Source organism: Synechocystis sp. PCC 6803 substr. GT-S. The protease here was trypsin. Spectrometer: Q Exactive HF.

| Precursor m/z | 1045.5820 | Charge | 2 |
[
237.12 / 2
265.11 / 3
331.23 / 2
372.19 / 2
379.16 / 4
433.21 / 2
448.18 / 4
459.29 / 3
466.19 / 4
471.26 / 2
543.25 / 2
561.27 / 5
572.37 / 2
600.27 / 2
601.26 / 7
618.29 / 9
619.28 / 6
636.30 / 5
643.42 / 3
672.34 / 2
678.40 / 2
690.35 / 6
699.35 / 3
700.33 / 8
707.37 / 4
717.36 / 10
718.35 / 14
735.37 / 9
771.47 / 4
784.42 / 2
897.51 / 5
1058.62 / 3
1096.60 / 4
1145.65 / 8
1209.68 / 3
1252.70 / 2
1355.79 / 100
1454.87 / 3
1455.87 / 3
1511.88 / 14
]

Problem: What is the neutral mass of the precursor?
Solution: 2089.149 Da, i.e. (m/z − 1.00728) × 2.

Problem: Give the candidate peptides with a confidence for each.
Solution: TYNSLGVPISSTVQAIQAIK (0.99)

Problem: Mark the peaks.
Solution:
331.23  y3
372.19  int(NSLG)
379.16  b3
448.18  b4-H2O
459.29  y4
466.19  b4
561.27  b5-H2O
572.37  y5
618.29  b6-H2O
636.30  b6
643.42  y6
678.40  y13++
707.37  a7
717.36  b7-H2O
718.35  b7-NH3
735.37  b7
771.47  y7
1058.62  y10
1145.65  y11
1355.79  y13
1454.87  y14
1455.87  y14 isotope
1511.88  y15